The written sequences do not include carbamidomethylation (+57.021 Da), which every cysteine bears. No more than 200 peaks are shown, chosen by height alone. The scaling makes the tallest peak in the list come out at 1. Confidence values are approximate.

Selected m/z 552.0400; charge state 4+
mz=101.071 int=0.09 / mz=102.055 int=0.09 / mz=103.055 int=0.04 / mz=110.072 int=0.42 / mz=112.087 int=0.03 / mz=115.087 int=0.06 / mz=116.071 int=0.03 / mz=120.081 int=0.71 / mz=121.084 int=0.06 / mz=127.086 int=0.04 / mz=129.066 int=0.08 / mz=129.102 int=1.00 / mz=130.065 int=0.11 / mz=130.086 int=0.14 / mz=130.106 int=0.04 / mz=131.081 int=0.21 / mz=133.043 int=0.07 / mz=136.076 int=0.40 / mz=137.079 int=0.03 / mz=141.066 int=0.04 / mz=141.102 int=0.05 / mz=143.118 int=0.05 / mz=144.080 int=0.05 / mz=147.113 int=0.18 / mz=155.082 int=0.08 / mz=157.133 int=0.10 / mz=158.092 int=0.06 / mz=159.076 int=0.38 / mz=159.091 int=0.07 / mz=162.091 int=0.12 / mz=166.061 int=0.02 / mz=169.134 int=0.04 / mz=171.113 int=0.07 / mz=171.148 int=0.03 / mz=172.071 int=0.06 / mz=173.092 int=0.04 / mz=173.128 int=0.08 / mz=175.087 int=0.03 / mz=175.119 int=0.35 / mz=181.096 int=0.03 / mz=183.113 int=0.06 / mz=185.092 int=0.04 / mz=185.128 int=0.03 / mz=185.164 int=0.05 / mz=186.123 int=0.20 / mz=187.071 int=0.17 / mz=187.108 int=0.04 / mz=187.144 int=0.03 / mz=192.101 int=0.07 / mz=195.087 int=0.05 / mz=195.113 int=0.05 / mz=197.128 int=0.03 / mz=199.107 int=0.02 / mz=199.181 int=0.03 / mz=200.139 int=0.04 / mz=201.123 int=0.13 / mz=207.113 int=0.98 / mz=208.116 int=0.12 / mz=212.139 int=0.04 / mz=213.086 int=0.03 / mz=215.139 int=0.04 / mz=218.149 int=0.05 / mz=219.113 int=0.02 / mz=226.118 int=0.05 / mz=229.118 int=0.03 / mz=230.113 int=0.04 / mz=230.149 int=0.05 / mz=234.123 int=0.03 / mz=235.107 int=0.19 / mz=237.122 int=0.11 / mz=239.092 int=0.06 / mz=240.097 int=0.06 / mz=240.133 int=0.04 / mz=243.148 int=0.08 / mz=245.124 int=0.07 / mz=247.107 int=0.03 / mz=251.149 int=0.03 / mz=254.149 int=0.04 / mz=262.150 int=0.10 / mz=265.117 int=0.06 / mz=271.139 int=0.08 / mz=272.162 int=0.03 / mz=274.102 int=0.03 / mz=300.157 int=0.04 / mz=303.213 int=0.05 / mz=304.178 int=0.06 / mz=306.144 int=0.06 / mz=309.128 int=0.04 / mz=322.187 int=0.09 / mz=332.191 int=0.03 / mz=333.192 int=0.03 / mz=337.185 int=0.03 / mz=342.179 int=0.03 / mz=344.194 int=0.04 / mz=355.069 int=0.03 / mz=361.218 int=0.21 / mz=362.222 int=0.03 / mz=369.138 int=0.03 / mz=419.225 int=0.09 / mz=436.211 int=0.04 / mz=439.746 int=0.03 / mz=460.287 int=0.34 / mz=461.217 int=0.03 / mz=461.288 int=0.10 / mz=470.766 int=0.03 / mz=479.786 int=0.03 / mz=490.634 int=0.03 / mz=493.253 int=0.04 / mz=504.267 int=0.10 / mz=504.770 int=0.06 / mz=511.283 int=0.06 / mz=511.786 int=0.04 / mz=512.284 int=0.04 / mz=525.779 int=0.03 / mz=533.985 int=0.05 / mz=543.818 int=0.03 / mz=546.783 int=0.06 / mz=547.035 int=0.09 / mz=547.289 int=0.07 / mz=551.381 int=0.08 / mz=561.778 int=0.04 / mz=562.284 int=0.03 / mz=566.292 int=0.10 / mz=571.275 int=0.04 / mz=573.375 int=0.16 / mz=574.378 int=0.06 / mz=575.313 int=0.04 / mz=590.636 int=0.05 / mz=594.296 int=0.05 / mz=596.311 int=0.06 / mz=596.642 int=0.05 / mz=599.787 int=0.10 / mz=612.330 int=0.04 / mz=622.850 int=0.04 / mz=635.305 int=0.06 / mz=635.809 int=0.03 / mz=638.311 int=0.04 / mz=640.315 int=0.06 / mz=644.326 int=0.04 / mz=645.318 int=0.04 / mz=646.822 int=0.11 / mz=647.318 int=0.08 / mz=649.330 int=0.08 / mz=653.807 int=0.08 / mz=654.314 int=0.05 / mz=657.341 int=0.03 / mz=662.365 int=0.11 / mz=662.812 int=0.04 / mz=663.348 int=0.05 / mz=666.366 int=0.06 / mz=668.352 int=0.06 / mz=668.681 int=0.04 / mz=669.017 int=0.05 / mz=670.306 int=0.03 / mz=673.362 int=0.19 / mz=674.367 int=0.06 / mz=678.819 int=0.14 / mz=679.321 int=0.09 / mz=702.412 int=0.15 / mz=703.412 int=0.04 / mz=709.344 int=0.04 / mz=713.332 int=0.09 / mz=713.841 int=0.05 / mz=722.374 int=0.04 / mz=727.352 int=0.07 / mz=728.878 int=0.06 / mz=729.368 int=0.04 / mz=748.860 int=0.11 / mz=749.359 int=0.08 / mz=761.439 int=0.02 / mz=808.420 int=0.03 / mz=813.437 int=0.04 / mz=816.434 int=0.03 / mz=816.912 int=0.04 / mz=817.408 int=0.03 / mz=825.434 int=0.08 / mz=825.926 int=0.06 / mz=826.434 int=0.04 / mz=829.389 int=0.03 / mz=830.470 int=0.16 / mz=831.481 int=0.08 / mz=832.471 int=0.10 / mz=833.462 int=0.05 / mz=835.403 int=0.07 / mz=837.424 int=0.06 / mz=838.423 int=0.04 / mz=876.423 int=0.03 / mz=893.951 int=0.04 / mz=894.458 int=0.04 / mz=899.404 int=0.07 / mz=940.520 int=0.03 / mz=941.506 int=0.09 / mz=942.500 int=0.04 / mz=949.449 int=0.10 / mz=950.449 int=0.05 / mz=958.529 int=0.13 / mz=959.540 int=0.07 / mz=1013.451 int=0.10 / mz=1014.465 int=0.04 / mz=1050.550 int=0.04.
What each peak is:
175.119,y1 +R
262.150,y2 +S
361.218,y3 +V
460.287,y4 +V
573.375,y5 +I
702.412,y6 +E
830.470,y7 +Q
958.529,y8 +Q
543.818,y9^2+ +K
622.850,y11^2+ +GT
666.366,y12^2+ +S
825.434,y15^2+ +GNF
596.311,y16^3+ +H
235.107,b2 +SF
306.144,b3 +A
419.225,b4 +I
727.352,b7 +HGN
158.092,y1-NH3
245.124,y2-NH3
344.194,y3-NH3
813.437,y7-NH3
940.520,y8-H2O
941.506,y8-NH3
470.766,y8-H2O^2+
816.434,y15-H2O^2+
816.912,y15-NH3^2+
1050.550,y19-H2O^2+
709.344,b7-H2O
207.113,a2
309.128,int(HGN)
322.187,int(AIH)
101.071,Imm-Q
102.055,Imm-E
110.072,Imm-H
112.087,Imm-R-NH3
120.081,Imm-F
121.084,Imm-F M+1
208.116,a2 M+1
362.222,y3 M+1
461.288,y4 M+1
574.378,y5 M+1
596.642,y16^3+ M+1
703.412,y6 M+1
817.408,y15-NH3^2+ M+1
959.540,y8 M+1
Putative peptide: SFAIHGNFSGTKQQEIVVSR (almost certain)
Mods: none
Formula: C97H153N29O30
Theoretical neutral mass: 2204.1338 Da
Matched intensity: 35%
Taxon: Homo sapiens
Observed mass: 2204.131 Da

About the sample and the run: Sample from Homo sapiens. These are HCD spectra.